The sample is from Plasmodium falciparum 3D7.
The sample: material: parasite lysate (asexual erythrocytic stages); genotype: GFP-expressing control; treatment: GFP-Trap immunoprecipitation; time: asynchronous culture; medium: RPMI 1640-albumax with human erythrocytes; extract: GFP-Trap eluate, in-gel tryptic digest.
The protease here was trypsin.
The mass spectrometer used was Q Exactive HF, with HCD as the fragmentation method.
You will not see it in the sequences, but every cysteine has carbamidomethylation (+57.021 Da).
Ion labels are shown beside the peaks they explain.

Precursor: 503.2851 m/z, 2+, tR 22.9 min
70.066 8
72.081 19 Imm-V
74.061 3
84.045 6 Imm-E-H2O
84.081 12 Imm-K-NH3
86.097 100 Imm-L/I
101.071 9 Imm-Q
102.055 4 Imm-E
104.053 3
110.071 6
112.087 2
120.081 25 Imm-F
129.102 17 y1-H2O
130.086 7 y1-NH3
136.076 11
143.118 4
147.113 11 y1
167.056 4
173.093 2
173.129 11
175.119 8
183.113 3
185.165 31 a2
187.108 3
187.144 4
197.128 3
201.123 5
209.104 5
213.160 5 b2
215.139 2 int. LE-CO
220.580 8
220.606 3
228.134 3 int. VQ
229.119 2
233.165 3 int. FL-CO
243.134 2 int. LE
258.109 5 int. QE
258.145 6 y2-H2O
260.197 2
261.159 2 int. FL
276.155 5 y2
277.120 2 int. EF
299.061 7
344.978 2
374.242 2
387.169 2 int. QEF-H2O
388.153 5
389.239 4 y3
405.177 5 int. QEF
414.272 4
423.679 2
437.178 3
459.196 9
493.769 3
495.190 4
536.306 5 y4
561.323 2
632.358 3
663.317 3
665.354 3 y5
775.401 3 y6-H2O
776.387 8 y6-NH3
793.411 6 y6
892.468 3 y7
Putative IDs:
1) IVQEFLEK [confident]
Modifications: none | Chemical formula: C47H76N10O14 | Calculated mass: 1004.5542 Da | Precursor error: +1.4 ppm | Explained intensity: 69% | Backbone bonds with an ion: 7 of 7 | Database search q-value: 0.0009 | Protein: Proteasome subunit alpha type (PF3D7_1353900, Q8IDG2) | Species: Plasmodium falciparum | Neutral mass: 1004.556 Da | Residues the ladder does not order: none